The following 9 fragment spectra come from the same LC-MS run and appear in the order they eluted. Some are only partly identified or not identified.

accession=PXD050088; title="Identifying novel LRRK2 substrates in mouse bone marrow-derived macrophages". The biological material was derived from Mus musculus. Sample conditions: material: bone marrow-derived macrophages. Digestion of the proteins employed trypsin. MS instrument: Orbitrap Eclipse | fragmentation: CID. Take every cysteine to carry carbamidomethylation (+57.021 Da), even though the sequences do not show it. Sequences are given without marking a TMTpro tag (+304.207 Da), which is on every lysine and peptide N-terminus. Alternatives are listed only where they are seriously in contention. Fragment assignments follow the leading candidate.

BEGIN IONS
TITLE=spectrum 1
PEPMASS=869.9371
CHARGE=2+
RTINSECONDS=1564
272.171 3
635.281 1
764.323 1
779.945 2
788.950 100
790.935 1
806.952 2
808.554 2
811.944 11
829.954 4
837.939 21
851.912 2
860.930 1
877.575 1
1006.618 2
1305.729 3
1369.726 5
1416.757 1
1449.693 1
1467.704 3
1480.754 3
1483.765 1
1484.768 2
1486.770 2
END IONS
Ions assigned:
272.171,y(2)+ +PR
635.281,y(5)+ +M(ox)SE
764.323,y(6)+ +E
808.554,b(2)+ +AK
1467.704,b(7)+
877.575,b(3)-H3PO4+
1006.618,b(4)-H3PO4+
1369.726,b(7)-H3PO4+
1449.693,b(7)-H2O+
837.939,precursor-CH4SO++
860.930,precursor-H2O++
Rank 1: AKS(ph)EM(ox)SEPR [fairly confident]
Matched intensity: 24%; Organism: Mus musculus; Observed mass: 1737.860 Da; Order not shown by the fragments: A1-K2, M5-E7, P8-R9

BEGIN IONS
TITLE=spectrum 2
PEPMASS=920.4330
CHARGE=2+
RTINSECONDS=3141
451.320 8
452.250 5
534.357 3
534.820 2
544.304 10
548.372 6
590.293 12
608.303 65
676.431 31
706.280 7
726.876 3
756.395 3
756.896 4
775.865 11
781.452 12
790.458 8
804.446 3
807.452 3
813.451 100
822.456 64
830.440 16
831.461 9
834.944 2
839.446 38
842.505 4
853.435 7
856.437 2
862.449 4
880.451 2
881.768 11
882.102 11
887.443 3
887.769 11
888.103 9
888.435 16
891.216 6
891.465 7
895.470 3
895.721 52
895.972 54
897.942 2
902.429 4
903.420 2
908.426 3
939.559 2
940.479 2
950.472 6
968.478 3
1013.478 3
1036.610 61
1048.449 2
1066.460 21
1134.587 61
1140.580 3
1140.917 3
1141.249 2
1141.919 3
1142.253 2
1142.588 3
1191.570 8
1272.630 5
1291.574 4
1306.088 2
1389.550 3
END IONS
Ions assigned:
451.320,y(1)+ +K
676.431,y(3)+ +PQ
940.479,y(5)+ +PS(ph)
1134.587,y(7)+ +PP
452.250,b(1)+ +M(ox)
706.280,b(3)+ +SS(ph)
1389.550,b(9)+
842.505,y(5)-H3PO4+
939.559,y(6)-H3PO4+
1036.610,y(7)-H3PO4+
608.303,b(3)-H3PO4+
1066.460,b(7)-H3PO4+
1291.574,b(9)-H3PO4+
888.435,precursor-CH4SO++
Rank 1: M(ox)SS(ph)PPPS(ph)PQK [fairly confident]
Matched intensity: 35%; Organism: Mus musculus; Observed mass: 1838.851 Da; Order not shown by the fragments: S2-S3, P6-S7, P8-Q9

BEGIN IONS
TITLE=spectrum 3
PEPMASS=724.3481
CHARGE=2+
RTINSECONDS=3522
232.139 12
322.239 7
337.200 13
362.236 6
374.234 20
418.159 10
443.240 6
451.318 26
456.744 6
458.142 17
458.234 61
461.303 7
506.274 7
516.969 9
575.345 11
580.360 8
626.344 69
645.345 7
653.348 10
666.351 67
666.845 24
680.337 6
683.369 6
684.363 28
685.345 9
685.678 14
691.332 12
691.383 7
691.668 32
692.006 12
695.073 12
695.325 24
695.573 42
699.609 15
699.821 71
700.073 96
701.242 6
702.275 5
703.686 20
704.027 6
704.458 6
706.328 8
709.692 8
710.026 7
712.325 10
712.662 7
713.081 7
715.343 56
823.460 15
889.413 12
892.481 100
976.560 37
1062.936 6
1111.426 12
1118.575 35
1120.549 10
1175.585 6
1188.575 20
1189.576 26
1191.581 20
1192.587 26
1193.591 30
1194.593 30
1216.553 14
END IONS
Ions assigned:
232.139,y(2)+ +GR
458.234,y(4)+ +PE
362.236,b(1)+ +G
461.303,b(2)+ +V
575.345,b(3)+ +N
823.460,b(5)+ +TF
1216.553,b(8)+ +S(ph)PE
889.413,y(8)-H3PO4+
892.481,b(6)-H3PO4+
1118.575,b(8)-H3PO4+
715.343,precursor-H2O++
Rank 1: GVNTFS(ph)PEGR [confident]
Matched intensity: 25%; Organism: Mus musculus; Observed mass: 1446.682 Da; Order not shown by the fragments: T4-F5, P7-E8, G9-R10

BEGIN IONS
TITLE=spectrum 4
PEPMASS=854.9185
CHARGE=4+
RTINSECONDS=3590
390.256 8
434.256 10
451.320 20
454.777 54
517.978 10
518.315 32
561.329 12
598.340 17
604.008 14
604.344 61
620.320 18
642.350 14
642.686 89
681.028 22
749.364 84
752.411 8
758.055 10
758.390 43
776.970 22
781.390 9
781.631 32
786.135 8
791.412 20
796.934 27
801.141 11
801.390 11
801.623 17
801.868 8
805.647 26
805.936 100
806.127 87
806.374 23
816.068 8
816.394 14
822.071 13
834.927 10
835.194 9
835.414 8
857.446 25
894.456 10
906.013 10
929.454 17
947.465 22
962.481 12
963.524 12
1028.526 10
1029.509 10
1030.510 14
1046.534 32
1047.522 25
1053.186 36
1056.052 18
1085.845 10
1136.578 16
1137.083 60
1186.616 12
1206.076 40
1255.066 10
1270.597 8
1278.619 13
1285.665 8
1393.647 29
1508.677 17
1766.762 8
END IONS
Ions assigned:
451.320,y(1)+ +K
390.256,y(4)++ +TAR
454.777,y(5)++ +E
776.970,y(8)++ +PKD
518.315,y(8)+++
561.329,y(9)+++ +E
906.013,y(10)++ +E
604.344,y(10)+++
963.524,y(11)++ +D
642.686,y(11)+++
681.028,y(12)+++ +D
434.256,b(1)+ +E
620.320,b(3)+ +GE
749.364,b(4)+ +E
947.465,b(6)+ +PT
1046.534,b(7)+ +V
1255.066,b(16)++
1137.083,y(14)-H3PO4++
1186.616,y(15)-H3PO4++
1285.665,y(17)-H3PO4++
929.454,b(6)-H2O+
1028.526,b(7)-H2O+
1278.619,b(9)-H3PO4+
1393.647,b(10)-H3PO4+
1508.677,b(11)-H3PO4+
1766.762,b(13)-H3PO4+
1206.076,b(16)-H3PO4++
1270.597,b(17)-H3PO4++
Rank 1: EGEEPTVYS(ph)DDEEPKDETARK [confident]
Matched intensity: 50%; Organism: Mus musculus; Observed mass: 3415.645 Da; Order not shown by the fragments: G2-E3, P5-T6, Y8-S9, P14-D16, T18-R20

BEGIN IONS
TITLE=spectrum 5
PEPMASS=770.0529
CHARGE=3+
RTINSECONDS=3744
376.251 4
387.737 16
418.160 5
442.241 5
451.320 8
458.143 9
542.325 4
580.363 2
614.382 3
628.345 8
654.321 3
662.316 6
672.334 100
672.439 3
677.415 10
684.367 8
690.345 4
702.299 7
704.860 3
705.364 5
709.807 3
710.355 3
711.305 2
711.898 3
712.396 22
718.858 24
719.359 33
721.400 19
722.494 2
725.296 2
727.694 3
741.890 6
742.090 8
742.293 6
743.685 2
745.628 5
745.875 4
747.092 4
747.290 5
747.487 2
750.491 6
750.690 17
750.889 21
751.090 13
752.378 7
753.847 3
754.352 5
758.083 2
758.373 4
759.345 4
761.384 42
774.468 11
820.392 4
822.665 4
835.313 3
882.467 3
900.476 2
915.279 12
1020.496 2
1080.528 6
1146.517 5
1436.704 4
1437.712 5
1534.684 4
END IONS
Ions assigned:
451.320,y(1)+ +K
580.363,y(2)+ +E
677.415,y(3)+ +P
774.468,y(4)+ +P
387.737,y(4)++
711.305,b(11)++
1534.684,b(12)+ +L
662.316,b(11)-H3PO4++
702.299,b(11)-H2O++
1436.704,b(12)-H3PO4+
718.858,b(12)-H3PO4++
719.359,b(12)-H3PO4++ 13C
1437.712,b(12)-H3PO4+ 13C
Rank 1: DRADGSGYGS(ph)ALPPEK [leaning]; alternatively DRADGS(ph)GYGSALPPEK [doubtful]
The site of the modification is ambiguous.
Organism: Mus musculus; Observed mass: 2307.137 Da

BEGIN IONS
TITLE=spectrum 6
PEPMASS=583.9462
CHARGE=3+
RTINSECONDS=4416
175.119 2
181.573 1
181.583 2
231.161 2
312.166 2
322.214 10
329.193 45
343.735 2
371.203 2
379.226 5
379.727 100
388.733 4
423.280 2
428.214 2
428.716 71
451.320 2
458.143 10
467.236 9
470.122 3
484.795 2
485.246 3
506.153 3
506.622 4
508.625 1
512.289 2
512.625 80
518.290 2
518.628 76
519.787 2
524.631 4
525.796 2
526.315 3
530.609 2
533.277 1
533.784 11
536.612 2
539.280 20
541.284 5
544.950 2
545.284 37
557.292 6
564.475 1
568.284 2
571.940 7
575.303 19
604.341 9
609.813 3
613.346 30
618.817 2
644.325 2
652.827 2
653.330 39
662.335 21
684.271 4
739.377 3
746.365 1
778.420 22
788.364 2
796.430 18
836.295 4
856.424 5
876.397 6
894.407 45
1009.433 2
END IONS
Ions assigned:
175.119,y(1)+ +R
329.193,y(3)+ +PG
684.271,y(6)+ +T(ph)SS
894.407,y(8)+ +PL
1009.433,y(9)+ +D
231.161,b(1)++ +R
371.203,b(3)++ +IS(ph)
856.424,b(4)+ +D
428.716,b(4)++
533.784,b(6)++ +PL
788.364,b(11)++
312.166,y(3)-NH3+
485.246,y(5)-H2O+
796.430,y(8)-H3PO4+
876.397,y(8)-H2O+
322.214,b(3)-H3PO4++
379.727,b(4)-H3PO4++
484.795,b(6)-H3PO4++
575.303,b(7)-H3PO4++
618.817,b(8)-H3PO4++
662.335,b(9)-H3PO4++
739.377,b(11)-H3PO4++
Rank 1: RIS(ph)DPLT(ph)SSPGR [leaning]; alternatively RIS(ph)DPLTSS(ph)PGR [doubtful]; alternatively RIS(ph)DPLTS(ph)SPGR [doubtful]
The site of the modification is ambiguous.
Organism: Mus musculus; Observed mass: 1748.817 Da

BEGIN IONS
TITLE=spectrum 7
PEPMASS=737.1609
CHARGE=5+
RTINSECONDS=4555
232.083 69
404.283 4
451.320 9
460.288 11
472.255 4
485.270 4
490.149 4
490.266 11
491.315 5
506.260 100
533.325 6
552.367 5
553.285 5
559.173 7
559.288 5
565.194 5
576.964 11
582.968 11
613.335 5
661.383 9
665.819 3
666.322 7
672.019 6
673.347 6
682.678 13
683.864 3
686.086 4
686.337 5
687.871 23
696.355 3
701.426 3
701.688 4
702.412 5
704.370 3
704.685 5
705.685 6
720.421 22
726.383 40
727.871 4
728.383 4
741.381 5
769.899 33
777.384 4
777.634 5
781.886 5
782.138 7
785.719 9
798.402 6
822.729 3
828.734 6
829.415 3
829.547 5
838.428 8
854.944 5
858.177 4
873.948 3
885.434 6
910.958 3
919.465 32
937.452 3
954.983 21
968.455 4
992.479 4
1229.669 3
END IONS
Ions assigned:
460.288,y(4)+
613.335,y(11)++
726.383,y(13)++ +PE
769.899,y(14)++ +S
838.428,y(15)++ +H
559.288,y(15)+++
873.948,y(16)++ +A
582.968,y(16)+++
701.688,y(19)+++ +NLE
785.719,y(21)+++ +HD
828.734,y(22)+++ +E
885.434,y(24)+++ +GL
404.283,b(1)+ +V
533.325,b(2)+ +E
661.383,b(3)+ +Q
968.455,b(14)++
1229.669,b(9)-H3PO4+
683.864,b(10)-H3PO4++
741.381,b(11)-H3PO4++
798.402,b(12)-H3PO4++
854.944,b(13)-H3PO4++
919.465,b(14)-H3PO4++
954.983,b(15)-H3PO4++
Rank 1: VEQLS(ph)SGLEHDNLEAHSPEQPPRATDLTAR [tentative]; alternatively VEQLSS(ph)GLEHDNLEAHSPEQPPRATDLTAR [tentative]
The site of the modification is ambiguous.
Organism: Mus musculus; Observed mass: 3680.768 Da

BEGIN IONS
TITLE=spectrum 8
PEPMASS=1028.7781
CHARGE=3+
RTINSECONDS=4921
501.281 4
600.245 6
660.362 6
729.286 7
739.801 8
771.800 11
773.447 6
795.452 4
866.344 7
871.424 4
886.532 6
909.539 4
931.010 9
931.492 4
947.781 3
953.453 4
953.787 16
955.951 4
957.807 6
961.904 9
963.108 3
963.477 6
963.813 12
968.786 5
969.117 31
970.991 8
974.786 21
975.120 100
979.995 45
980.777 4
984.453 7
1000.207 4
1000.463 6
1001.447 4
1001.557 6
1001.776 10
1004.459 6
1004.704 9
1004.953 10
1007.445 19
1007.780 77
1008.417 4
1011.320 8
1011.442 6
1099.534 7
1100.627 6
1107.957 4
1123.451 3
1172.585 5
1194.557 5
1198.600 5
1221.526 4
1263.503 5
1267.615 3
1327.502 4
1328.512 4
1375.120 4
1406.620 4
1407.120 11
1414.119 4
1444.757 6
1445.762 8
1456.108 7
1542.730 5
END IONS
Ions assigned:
600.245,y(4)+
729.286,y(5)+ +E
866.344,y(6)+ +H
1123.451,y(8)+ +EQ
1327.502,y(10)+ +GM(ox)
771.800,y(12)++ +SQ
871.424,b(5)+
1099.534,b(7)+ +ID
1198.600,b(8)+ +V
1542.730,b(12)+
1263.503,y(10)-CH4SO+
739.801,y(12)-CH4SO++
660.362,b(4)-H3PO4+
773.447,b(5)-H3PO4+
886.532,b(6)-H3PO4+
1001.557,b(7)-H3PO4+
1100.627,b(8)-H3PO4+
1267.615,b(9)-H2O+
1444.757,b(12)-H3PO4+
1406.620,b(23)-H3PO4++
1007.445,precursor-CH4SO+++
1328.512,y(10)+ 13C
1407.120,b(23)-H3PO4++ 13C
1445.762,b(12)-H3PO4+ 13C
Rank 1: TAS(ph)NIIDVSAADSQGM(ox)EQHEYM(ox)DR [tentative]; alternatively T(ph)ASNIIDVSAADSQGM(ox)EQHEYM(ox)DR [tentative]
The site of the modification is ambiguous.
Organism: Mus musculus; Observed mass: 3083.312 Da

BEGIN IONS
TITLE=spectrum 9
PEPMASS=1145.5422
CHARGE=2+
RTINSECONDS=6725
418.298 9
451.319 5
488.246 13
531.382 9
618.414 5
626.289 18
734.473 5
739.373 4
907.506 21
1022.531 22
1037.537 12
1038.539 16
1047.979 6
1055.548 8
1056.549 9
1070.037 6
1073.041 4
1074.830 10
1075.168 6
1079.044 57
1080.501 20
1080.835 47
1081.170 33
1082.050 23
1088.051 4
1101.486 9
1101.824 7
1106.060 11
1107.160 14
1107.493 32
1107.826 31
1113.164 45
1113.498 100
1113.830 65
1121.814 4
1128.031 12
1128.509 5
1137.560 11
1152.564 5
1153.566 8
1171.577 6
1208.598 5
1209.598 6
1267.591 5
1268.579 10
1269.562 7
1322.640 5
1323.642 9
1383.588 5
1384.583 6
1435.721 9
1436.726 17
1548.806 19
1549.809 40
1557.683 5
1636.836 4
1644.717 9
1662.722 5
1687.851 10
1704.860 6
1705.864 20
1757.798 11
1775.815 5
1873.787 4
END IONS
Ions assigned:
488.246,y(4)+
1383.588,y(12)+
418.298,b(1)+ +L
531.382,b(2)+ +L
618.414,b(3)+ +S
907.506,b(6)+ +SSD
1022.531,b(7)+ +D
1137.560,b(8)+ +D
1208.598,b(9)+ +A
1322.640,b(10)+ +N
1435.721,b(11)+ +I
1548.806,b(12)+ +L
1055.548,y(10)-H3PO4+
1704.860,b(14)-H3PO4+
1056.549,y(10)-H3PO4+ 13C
1209.598,b(9)+ 13C
1384.583,y(12)+ 13C
Rank 1: LLSSSDDDANILSS(ph)PTDR [fairly confident]; alternatively LLSSSDDDANILS(ph)SPTDR [doubtful]
The site of the modification is ambiguous.
Matched intensity: 17%; Organism: Mus musculus; Observed mass: 2289.070 Da; Order not shown by the fragments: S4-D6, S13-S14, P15-R18